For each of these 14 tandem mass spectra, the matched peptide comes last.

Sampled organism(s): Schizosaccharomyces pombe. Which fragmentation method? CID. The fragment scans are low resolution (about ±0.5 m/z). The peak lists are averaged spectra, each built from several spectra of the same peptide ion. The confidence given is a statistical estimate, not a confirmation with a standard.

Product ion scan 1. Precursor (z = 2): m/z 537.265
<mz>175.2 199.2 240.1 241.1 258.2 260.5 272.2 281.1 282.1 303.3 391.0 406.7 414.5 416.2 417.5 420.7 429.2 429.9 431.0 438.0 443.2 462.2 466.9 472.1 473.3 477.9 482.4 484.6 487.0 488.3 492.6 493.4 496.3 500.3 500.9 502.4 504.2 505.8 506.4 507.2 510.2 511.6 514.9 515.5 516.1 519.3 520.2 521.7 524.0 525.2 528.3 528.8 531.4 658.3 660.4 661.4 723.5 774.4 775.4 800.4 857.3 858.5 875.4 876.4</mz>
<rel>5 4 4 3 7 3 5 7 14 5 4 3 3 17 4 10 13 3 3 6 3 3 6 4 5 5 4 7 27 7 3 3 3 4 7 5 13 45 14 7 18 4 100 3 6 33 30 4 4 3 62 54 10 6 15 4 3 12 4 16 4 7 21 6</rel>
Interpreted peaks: y1 (175.2) | b2 (199.2) | a3 (272.2) | b3-18 (282.1) | y2 (303.3) | y3 (416.2) | y7-18(2+) (429.2) | y8(2+) (487.0) | prec-18(2+) (528.3) | y4 (531.4) | b6 (658.3) | y5 (660.4) | y5 M+1 (661.4) | y6 (774.4) | y6 M+1 (775.4) | y7-17 (858.5) | y7 (875.4) | y7 M+1 (876.4)
Proposed sequence: TPTNEDIQR
Certainty: confident
Other possibilities: -
Bonds covered: 8 of 8

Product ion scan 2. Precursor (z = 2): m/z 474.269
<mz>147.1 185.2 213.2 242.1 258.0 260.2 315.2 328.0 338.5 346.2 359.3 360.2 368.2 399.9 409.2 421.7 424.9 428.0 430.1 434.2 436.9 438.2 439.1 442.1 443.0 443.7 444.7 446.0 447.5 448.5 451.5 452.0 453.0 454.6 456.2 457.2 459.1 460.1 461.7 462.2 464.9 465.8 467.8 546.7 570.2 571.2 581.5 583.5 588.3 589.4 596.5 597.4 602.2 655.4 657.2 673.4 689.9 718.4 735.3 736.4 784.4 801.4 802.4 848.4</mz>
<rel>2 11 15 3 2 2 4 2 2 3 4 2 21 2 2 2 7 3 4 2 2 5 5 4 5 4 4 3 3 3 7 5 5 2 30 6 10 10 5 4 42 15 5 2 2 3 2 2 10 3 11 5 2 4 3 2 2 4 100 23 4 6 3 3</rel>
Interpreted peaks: y1 (147.1) | a2 (185.2) | b2 (213.2) | y3 (346.2) | y6(2+) (368.2) | y4 (460.1) | prec-18(2+) (464.9) | y5 (588.3) | y5 M+1 (589.4) | b5 (602.2) | b6-18 (655.4) | b6 (673.4) | y6-17 (718.4) | y6 (735.3) | y6 M+1 (736.4) | b7-17 (784.4) | b7 (801.4) | b7 M+1 (802.4) | y7 (848.4)
Proposed sequence: VLFQNAQK
Certainty: confident
Other possibilities: -
Bonds covered: 7 of 7

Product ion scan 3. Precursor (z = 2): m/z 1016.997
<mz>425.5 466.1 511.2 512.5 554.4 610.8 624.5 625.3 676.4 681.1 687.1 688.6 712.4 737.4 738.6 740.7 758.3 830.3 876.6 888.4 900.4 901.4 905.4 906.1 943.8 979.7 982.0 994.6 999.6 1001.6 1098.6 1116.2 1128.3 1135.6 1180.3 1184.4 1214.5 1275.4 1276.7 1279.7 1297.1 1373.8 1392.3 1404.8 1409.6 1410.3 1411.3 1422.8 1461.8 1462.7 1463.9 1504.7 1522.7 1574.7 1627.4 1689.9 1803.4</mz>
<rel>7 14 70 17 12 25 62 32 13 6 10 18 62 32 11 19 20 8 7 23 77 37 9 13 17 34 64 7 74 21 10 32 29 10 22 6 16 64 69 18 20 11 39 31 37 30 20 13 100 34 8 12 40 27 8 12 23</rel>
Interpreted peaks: y4 (511.2) | b5-18 (554.4) | y5 (624.5) | y6 (737.4) | y6 M+1 (738.6) | b7 (758.3) | b8-17 (888.4) | y7 (900.4) | y7 M+1 (901.4) | b8 (905.4) | y9 (1128.3) | y10 (1275.4) | y11 (1404.8) | b12 (1409.6) | y12 (1461.8) | y12 M+1 (1462.7) | b13-18 (1504.7) | b13 (1522.7) | y13 (1574.7) | y14 (1689.9)
Proposed sequence: TQNDLGEFLDYIISNYK
Certainty: confident
Other possibilities: -
Bonds covered: 10 of 16

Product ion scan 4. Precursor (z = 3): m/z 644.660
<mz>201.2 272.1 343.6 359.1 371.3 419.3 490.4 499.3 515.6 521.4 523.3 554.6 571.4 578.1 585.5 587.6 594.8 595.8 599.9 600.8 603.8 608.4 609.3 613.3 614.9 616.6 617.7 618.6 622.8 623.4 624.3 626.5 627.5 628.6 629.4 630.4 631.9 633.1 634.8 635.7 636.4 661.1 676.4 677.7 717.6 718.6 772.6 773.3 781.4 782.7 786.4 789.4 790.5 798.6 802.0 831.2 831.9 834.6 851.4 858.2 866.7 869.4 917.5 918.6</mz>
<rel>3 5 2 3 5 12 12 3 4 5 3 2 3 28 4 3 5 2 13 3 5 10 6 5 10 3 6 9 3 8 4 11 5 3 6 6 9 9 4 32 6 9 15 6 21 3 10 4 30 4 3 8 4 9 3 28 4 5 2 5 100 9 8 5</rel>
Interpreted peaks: b2 (201.2) | b3 (272.1) | b4 (371.3) | b5 (499.3) | y15(3+) or y10-18(2+) (578.1) | y11(2+) (661.1) | y12(2+) (717.6) | y13-18(2+) (772.6) | y13(2+) (781.4) | y14(2+) (831.2) | y15(2+) (866.7)
Proposed sequence: TVAVQLM[+15.9949]EYNALEAHAR
Certainty: fairly confident
Other possibilities: -
Bonds covered: 5 of 16

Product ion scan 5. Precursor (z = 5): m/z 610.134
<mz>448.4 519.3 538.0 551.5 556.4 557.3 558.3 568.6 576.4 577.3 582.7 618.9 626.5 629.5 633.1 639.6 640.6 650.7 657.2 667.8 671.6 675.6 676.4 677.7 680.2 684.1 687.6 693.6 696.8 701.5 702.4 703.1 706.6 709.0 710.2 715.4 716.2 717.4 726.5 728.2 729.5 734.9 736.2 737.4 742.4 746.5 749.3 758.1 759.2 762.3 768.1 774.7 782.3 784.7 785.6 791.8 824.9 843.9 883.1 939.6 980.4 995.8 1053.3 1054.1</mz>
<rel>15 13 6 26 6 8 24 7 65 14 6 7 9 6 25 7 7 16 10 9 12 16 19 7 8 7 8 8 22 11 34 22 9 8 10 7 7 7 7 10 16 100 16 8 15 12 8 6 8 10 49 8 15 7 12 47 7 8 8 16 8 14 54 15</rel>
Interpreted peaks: y4 (448.4) | y5 (519.3) | y6 (576.4) | y6 M+1 (577.3) | y7 (675.6) | b13(2+) (706.6) | b20(3+) (734.9) | y8 (746.5) | b21(3+) (768.1) | b14(2+) (784.7) | b7 (785.6) | b22(3+) (791.8) | b18(2+) (995.8) | b19(2+) (1053.3)
Proposed sequence: TYIHAAQVNNDLARPVILDPVAVGATTAR
Certainty: confident
Other possibilities: -
Bonds covered: 11 of 28

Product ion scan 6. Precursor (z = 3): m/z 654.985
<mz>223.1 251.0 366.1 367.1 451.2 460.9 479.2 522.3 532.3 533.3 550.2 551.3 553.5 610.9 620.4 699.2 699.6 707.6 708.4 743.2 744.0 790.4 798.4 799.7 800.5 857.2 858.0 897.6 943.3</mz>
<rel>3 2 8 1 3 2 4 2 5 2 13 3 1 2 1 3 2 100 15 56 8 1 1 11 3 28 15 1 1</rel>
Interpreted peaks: a2 (223.1) | b2 (251.0) | b3 (366.1) | b3 M+1 (367.1) | b4 (479.2) | b5-18 (532.3) | b5-18 M+1 (533.3) | b5 (550.2) | b5 M+1 (551.3) | y13(2+) (707.6) | y14(2+) (743.2) | y15(2+) (799.7) | y16(2+) (857.2)
Proposed sequence: SYDIAPPNGESLKDTAER
Certainty: fairly confident
Other possibilities: -
Bonds covered: 4 of 17

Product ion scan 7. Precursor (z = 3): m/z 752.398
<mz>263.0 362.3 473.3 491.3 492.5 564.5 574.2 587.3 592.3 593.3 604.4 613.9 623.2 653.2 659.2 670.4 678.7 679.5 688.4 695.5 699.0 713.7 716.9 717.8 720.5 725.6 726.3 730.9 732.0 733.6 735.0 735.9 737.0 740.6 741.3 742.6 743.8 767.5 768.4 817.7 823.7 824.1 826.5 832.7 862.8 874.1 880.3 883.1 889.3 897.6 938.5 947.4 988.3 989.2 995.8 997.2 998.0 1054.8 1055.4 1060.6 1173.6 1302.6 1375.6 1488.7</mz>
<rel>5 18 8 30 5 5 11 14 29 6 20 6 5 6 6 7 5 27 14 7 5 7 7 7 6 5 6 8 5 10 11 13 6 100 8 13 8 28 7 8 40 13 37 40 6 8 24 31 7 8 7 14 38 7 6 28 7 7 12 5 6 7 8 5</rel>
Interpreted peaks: y3 (362.3) | y4-18 (473.3) | y4 (491.3) | y5-17 (587.3) | b5 (592.3) | b5 M+1 (593.3) | y5 (604.4) | b13-18(2+) (679.5) | b13(2+) (688.4) | b14-18(2+) (735.9) | y6 (767.5) | y6 M+1 (768.4) | y15-18(2+) (823.7) | b15(2+) (826.5) | y15(2+) (832.7) | b16-18(2+) (874.1) | b16(2+) (883.1) | y16(2+) (889.3) | b17-18(2+) (938.5) | b17(2+) (947.4) | y18-18(2+) (988.3) | y18(2+) (997.2) | b19(2+) (1055.4) | b14 (1488.7)
Proposed sequence: VYSEIPLSNATSLLYLENTK
Certainty: fairly confident
Other possibilities: -
Bonds covered: 9 of 19

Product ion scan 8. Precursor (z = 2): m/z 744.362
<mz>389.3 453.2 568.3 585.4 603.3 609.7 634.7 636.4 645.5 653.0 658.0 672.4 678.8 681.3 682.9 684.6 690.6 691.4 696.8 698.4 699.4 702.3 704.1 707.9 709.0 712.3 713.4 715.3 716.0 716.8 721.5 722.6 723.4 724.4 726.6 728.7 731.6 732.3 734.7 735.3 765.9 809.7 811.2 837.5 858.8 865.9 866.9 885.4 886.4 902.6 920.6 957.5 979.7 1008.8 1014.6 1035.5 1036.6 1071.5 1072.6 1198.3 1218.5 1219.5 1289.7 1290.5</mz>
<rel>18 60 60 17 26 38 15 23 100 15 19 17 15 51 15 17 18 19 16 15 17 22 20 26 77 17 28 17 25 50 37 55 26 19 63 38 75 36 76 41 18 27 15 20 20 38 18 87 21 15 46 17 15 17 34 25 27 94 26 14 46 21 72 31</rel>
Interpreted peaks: a4 (389.3) | y3 (453.2) | y4 (568.3) | b6-18 (585.4) | b6 (603.3) | y10(2+) (609.7) | y11(2+) (645.5) | y5 (681.3) | prec-18(2+) (735.3) | y7 (885.4) | y7 M+1 (886.4) | b9-18 (902.6) | b9 (920.6) | y8 (1014.6) | b10 (1035.5) | y9 (1071.5) | y9 M+1 (1072.6) | y10 (1218.5) | y10 M+1 (1219.5) | y11 (1289.7) | y11 M+1 (1290.5)
Proposed sequence: VVAFGEFGLDYDR
Certainty: confident
Other possibilities: -
Bonds covered: 8 of 12

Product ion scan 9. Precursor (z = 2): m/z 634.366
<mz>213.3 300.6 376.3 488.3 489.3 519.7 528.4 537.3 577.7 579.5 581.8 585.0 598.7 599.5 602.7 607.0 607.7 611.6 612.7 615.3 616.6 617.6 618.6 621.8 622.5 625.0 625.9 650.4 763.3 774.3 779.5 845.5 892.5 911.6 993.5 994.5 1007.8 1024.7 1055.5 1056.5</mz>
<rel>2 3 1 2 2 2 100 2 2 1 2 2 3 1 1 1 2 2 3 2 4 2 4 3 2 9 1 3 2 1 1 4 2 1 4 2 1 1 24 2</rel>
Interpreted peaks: y4 (489.3) | y9(2+) (528.4) | prec-18(2+) (625.0) | b6 (650.4) | y7 (845.5) | b8 (892.5) | y9 (1055.5) | y9 M+1 (1056.5)
Proposed sequence: VLPLNLELNDK
Certainty: confident
Other possibilities: -
Bonds covered: 5 of 10

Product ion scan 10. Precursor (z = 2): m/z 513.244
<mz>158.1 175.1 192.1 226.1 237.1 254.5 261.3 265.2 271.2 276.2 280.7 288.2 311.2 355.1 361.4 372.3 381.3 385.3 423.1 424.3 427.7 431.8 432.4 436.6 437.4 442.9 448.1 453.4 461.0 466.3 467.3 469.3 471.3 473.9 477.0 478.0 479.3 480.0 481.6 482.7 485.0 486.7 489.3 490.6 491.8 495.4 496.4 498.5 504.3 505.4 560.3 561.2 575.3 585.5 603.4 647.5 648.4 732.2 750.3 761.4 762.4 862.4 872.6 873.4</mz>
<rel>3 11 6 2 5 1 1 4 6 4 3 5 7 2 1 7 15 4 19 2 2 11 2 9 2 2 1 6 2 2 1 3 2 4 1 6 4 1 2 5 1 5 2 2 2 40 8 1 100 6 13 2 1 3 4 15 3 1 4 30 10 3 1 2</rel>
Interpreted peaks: y1-17 (158.1) | y1 (175.1) | a2 (237.1) | b2 (265.2) | y2 (276.2) | y4(2+) (280.7) | y6(2+) (381.3) | y7(2+) (431.8) | prec-18(2+) (504.3) | y4 (560.3) | y4 M+1 (561.2) | b5 (603.4) | y5 (647.5) | y5 M+1 (648.4) | b6 (750.3) | y6 (761.4) | y6 M+1 (762.4) | y7 (862.4)
Proposed sequence: YTNSHFTR
Certainty: confident
Other possibilities: -
Bonds covered: 7 of 7

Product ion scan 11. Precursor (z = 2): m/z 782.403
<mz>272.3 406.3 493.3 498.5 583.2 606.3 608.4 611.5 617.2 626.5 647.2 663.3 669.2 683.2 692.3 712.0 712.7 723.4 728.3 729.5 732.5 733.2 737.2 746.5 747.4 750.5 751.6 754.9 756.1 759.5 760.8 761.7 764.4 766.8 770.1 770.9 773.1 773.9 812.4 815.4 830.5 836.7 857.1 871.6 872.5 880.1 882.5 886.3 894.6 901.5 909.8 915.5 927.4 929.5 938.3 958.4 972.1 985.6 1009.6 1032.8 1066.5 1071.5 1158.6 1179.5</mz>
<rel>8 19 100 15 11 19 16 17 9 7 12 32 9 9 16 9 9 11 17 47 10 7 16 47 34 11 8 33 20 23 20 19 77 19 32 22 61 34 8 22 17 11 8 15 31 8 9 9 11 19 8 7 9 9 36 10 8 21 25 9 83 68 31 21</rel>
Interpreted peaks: b3 (272.3) | y3 (406.3) | y4 (493.3) | b5 (498.5) | y5 (606.3) | b7-18 (608.4) | b7 (626.5) | y6 (663.3) | b8 (683.2) | prec-18(2+) (773.1) | b9-18 (812.4) | b9 (830.5) | b10 (901.5) | y9 (938.3) | b11 (958.4) | y10 (1009.6) | y11 (1066.5) | b12 (1071.5) | b13 (1158.6) | y12 (1179.5)
Proposed sequence: TVAIIGAGM[+15.9949]AGISC[+57.0215]AR
Certainty: confident
Other possibilities: -
Bonds covered: 11 of 15

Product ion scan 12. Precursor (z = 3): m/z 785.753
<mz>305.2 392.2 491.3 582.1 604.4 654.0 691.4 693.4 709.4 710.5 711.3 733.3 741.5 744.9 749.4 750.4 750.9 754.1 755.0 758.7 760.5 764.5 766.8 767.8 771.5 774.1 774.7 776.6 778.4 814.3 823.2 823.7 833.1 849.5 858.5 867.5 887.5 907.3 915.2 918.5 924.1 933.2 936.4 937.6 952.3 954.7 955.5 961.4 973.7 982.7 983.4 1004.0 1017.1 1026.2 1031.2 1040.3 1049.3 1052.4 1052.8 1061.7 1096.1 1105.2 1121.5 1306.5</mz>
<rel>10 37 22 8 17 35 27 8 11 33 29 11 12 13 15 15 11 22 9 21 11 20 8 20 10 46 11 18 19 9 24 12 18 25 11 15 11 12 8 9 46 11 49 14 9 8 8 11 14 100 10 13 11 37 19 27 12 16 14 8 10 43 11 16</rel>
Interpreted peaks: y3 (305.2) | y4 (392.2) | y5 (491.3) | b5 (582.1) | y6 (604.4) | b12(2+) (654.0) | y7 (691.4) | b6-18 (693.4) | b13(2+) (710.5) | b14-18(2+) (744.9) | b14(2+) (754.1) | y16(2+) (774.1) | y8 (778.4) | y17(2+) (823.2) | b16(2+) (833.1) | y9 (849.5) | b17-18(2+) (867.5) | y18(2+) (887.5) | y10-18 (918.5) | b18-18(2+) (924.1) | b18(2+) (933.2) | y10 (936.4) | y10 M+1 (937.6) | b19-18(2+) (973.7) | b19(2+) (982.7) | b20-18(2+) (1017.1) | b20(2+) (1026.2) | y21-18(2+) (1031.2) | y21(2+) (1040.3) | b21(2+) (1061.7) | b22(2+) (1105.2) | b10 (1121.5)
Proposed sequence: YLSAFEPVTLNAISASSLVSASK
Certainty: confident
Other possibilities: -
Bonds covered: 16 of 22

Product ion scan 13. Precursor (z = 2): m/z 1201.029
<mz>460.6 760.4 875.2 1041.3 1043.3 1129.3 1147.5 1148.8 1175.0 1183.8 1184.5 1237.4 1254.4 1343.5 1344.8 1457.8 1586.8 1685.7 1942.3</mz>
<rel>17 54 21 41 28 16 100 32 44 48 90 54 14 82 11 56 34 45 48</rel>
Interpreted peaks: y4 (460.6) | y7 (760.4) | y8 (875.2) | b9-17 (1041.3) | y10-17 (1043.3) | y11-18 (1129.3) | y11 (1147.5) | b11 (1254.4) | y13 (1343.5) | y14 (1457.8) | y15 (1586.8) | y16 (1685.7)
Proposed sequence: TENENQVENPVSNADANDSPTR
Certainty: fairly confident
Other possibilities: -
Bonds covered: 8 of 21

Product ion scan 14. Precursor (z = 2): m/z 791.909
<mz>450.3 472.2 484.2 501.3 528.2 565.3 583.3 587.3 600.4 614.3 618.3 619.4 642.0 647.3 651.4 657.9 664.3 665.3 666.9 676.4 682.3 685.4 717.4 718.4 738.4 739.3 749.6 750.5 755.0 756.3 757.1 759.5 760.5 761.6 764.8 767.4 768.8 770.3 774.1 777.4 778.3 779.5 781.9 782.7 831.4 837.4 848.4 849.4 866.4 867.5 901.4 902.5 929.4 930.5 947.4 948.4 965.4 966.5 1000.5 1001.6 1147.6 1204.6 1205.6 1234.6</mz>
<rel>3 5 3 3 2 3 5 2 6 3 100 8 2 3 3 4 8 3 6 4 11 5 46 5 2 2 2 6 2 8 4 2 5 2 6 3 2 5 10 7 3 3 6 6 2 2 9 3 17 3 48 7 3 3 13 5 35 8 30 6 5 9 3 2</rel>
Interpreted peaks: y4 (450.3) | b5 (583.3) | y6 (618.3) | y6 M+1 (619.4) | b6-18 (664.3) | b6 (682.3) | y7 (717.4) | y7 M+1 (718.4) | a7 (767.4) | y8-18 (770.3) | b7-18 (777.4) | b8-18 (848.4) | b8 (866.4) | b8 M+1 (867.5) | y9 (901.4) | y9 M+1 (902.5) | b9-18 (947.4) | b9 (965.4) | b9 M+1 (966.5) | y10 (1000.5) | y10 M+1 (1001.6) | y11 (1147.6) | y12 (1204.6) | y12 M+1 (1205.6) | b12 (1234.6)
Proposed sequence: YSQGFVLAVPATSDK
Certainty: confident
Other possibilities: -
Bonds covered: 8 of 14